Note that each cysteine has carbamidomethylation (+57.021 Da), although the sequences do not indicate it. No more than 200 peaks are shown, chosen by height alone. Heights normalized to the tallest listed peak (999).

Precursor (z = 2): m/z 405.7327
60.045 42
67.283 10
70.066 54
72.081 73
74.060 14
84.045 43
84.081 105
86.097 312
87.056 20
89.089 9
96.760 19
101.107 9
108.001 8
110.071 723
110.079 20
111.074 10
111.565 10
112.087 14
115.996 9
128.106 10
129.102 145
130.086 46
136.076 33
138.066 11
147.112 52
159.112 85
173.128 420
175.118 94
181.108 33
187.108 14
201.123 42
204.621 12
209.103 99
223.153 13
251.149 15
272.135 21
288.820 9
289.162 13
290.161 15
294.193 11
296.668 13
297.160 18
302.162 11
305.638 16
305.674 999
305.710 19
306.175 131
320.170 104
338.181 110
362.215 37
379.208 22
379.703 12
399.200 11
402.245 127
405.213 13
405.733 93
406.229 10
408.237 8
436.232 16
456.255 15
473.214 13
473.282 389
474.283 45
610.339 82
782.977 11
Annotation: {"175.118": "y1 +R", "289.162": "y2 +N", "402.245": "y3 +L", "473.282": "y4 +A", "610.339": "y5 +H", "305.674": "y5^2", "362.215": "y6^2 +L", "201.123": "b2 +SL", "338.181": "b3 +H", "272.135": "y2-NH3", "456.255": "y4-NH3", "297.160": "y5-NH3^2", "320.170": "b3-H2O", "60.045": "a1", "173.128": "a2", "405.733": "prec^2", "181.108": "int(HA-CO)", "209.103": "int(HA)", "223.153": "int(LH-CO)", "251.149": "int(LH)", "436.232": "int(HALN)", "86.097": "immonium L/I", "87.056": "immonium N", "110.071": "immonium H", "112.087": "immonium R-NH3", "111.074": "immonium H iso1", "306.175": "y5^2 iso1", "474.283": "y4 iso1"}
Matches:
1. SLHALNR (confidence 99%)
Mods: none
Molecular formula: C34H59N13O10
Calculated mass: 809.4508 Da
Bond coverage: 6 of 6
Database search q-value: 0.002
Neutral mass: 809.451 Da

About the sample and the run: The sample was taken from Trichoplax sp. H2. Sample details: material: whole animals. The sample was digested using trypsin. Precursors were fragmented using HCD; instrument: Q Exactive.